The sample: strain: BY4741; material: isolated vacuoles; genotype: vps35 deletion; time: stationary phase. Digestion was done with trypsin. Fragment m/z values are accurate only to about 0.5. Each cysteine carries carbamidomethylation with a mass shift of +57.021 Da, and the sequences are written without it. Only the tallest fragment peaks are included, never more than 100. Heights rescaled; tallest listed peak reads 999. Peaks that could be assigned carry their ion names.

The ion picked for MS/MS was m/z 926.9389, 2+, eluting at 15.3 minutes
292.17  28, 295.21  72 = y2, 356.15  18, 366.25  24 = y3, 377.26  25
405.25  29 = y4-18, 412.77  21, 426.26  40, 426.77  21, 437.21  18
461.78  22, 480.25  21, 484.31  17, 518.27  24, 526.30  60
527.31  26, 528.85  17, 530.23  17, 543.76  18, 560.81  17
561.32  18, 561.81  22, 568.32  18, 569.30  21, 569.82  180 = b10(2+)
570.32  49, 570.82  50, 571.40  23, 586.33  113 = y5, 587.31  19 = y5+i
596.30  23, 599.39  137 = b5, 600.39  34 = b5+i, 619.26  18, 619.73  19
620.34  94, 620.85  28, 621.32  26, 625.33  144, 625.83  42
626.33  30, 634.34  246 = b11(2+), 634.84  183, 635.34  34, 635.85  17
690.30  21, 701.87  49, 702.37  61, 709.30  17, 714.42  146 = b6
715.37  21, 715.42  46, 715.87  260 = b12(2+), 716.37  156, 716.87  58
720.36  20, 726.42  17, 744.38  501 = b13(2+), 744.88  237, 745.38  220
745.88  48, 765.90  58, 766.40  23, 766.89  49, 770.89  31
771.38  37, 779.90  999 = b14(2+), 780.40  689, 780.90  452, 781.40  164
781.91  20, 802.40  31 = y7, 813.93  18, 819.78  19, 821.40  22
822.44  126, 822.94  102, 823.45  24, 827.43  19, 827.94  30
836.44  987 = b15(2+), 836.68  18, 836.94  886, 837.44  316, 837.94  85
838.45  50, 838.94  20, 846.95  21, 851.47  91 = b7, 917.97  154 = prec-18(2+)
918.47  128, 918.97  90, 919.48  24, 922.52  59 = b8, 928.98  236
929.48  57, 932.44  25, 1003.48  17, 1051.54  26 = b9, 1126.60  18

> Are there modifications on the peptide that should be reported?
No, there is none to report.

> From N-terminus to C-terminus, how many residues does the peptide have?
16 residues long.

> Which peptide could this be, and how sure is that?
1. RISLEDHAESEYGAIY | 0.99

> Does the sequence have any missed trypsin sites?
The missed-cleavage count is 1, with no cut after R1.

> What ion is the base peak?
The peak at m/z 779.90 comes from b14(2+), that is, the first 14 residues (RISLEDHAESEYGA), charge 2+.

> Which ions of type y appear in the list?
y2, y3, y5 and y7.